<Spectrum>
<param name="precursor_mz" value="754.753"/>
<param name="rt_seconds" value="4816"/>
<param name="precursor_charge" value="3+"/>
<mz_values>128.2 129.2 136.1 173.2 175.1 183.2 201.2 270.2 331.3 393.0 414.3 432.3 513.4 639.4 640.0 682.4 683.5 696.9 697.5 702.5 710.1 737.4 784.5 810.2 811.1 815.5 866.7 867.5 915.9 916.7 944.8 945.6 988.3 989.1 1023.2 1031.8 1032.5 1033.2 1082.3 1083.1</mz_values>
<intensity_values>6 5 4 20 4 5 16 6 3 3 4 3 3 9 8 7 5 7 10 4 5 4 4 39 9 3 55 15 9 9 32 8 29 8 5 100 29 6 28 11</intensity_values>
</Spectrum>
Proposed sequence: VTSSGVLLLDNYTDRIQVLR
ID confidence: confident
Mods: none | Formula: C99H168N28O32 | Calculated mass: 2261.2379 Da | Matched intensity: 69% | Bonds covered: 10 of 19 | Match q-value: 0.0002 | Protein's organism: Mus musculus | Precursor neutral mass: 2261.237 Da | Order not fixed by the main ion series: N11-D14, R15-L19
Interpreted peaks: 136.1 is immonium Y | 173.2 is a2 | 175.1 is y1 | 183.2 is b2-H2O | 201.2 is b2 | 393.0 is y6 2+ | 414.3 is b5-H2O | 432.3 is b5 | 639.4 is y10 2+ | 696.9 is y11 2+ | 784.5 is y6 | 810.2 is y13 2+ | 866.7 is y14 2+ | 915.9 is y15 2+ | 944.8 is y16 2+ | 988.3 is y17 2+ or b18 2+ | 1031.8 is y18 2+ | 1082.3 is y19 2+

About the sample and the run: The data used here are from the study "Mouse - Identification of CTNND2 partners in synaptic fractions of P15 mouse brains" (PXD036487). Species: Mus musculus. Conditions of this sample: strain: Swiss; material: brain synaptic membrane fraction; time: postnatal day 15. Digested with trypsin. Tandem mass spectra were obtained on Orbitrap Fusion by means of HCD fragmentation. Fragment m/z values are accurate only to about 0.5.